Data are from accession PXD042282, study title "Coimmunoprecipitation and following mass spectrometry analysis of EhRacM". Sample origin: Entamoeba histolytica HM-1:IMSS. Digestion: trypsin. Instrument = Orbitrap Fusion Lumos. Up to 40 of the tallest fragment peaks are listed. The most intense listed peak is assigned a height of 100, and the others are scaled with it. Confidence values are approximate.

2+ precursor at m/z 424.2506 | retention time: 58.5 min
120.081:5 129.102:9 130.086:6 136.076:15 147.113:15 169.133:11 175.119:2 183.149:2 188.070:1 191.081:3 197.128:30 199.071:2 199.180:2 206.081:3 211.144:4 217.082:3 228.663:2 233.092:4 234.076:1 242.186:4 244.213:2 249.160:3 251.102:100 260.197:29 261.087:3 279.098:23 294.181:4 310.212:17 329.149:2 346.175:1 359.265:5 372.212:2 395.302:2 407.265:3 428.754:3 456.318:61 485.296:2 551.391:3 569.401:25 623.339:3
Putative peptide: DYIPVLK, very strong
PTMs: none | Formula: C41H66N8O11 | Precursor error: +1.8 ppm | Cleavages seen: 5 of 6 | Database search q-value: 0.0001 | From protein: C2 domain containing protein (EHI_069950, C4MA60)
Peak identities:
| m/z | ion |
|---|---|
| 129.102 | y_1-H2O+ |
| 130.086 | y_1-NH3+ |
| 136.076 | immonium Y |
| 147.113 | y_1+ |
| 169.133 | int(PV-CO) |
| 183.149 | int(IP-CO) |
| 197.128 | int(PV) |
| 211.144 | int(IP) |
| 228.663 | y_4++ |
| 242.186 | y_2-H2O+ |
| 251.102 | a_2+ |
| 260.197 | y_2+ |
| 261.087 | b_2-H2O+ |
| 279.098 | b_2+ |
| 310.212 | int(IPV) |
| 359.265 | y_3+ |
| 456.318 | y_4+ |
| 569.401 | y_5+ |